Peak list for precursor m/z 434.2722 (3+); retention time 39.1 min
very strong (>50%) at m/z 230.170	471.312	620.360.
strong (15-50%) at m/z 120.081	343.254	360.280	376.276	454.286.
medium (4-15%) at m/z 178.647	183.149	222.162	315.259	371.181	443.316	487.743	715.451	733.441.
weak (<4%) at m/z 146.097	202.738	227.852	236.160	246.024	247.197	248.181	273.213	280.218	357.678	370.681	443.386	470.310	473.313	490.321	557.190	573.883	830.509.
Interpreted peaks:
y1 376.276
y3 620.360
y4 733.441
b1 343.254
b2 471.312
b2-NH3 454.286
a1 315.259
a2 443.316
imm(F) 120.081
cleaved tag 230.170
Proposed peptides:
- [TMT6plex]-LQPLD[Dehydrated]FK[TMT6plex]	0.90
PTMs: a TMT 6/10/11-plex tag on the N-terminus, dehydration on D5 and a TMT 6/10/11-plex tag on K7
Share of listed intensity explained: 75%
Bond coverage: 5 of 6
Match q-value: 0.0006
Precursor neutral mass: 1299.795 Da

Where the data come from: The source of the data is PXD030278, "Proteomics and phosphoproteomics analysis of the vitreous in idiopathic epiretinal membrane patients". Sample species: Homo sapiens. The sample: material: vitreous humor. The proteins underwent trypsin digestion. Spectra were recorded on Orbitrap Exploris 480 using HCD fragmentation.